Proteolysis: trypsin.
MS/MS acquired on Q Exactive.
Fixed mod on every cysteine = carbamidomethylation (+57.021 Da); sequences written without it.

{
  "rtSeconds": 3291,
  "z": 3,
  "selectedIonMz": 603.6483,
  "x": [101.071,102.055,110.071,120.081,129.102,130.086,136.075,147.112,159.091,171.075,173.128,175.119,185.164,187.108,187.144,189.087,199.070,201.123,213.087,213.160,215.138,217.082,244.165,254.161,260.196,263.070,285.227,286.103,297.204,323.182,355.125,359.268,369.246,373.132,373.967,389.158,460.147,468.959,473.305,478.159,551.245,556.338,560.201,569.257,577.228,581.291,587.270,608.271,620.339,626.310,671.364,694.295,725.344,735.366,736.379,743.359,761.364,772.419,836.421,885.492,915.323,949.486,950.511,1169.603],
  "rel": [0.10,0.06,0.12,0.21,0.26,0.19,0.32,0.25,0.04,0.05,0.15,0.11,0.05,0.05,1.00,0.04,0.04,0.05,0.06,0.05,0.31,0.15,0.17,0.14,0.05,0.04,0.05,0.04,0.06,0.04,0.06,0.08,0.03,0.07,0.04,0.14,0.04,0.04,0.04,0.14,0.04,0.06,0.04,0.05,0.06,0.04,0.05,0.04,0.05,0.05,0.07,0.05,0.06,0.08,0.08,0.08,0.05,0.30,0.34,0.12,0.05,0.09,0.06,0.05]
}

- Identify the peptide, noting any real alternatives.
  TLTDSSVGVITDM(+15.99)NVIK (prob. 99%)

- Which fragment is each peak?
  129.102 = y1-H2O; 130.086 = y1-NH3; 147.112 = y1; 187.144 = a2; 215.138 = b2; 260.196 = y2; 359.268 = y3; 369.246 = VGVI internal; 473.305 = y4; 478.159 = TDM(+15.99)N internal; 587.270 = b6-H2O; 620.339 = y5; 671.364 = y6-CH4SO; 735.366 = y6; 743.359 = b8-H2O; 761.364 = b8; 772.419 = y7-CH4SO; 836.421 = y7; 949.486 = y8

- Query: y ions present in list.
  y1, y2, y3, y4, y5, y6, y7 and y8.

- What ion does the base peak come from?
  Assignment for m/z 187.144: a2, i.e. the first 2 residues (TL), charge 1+, minus CO.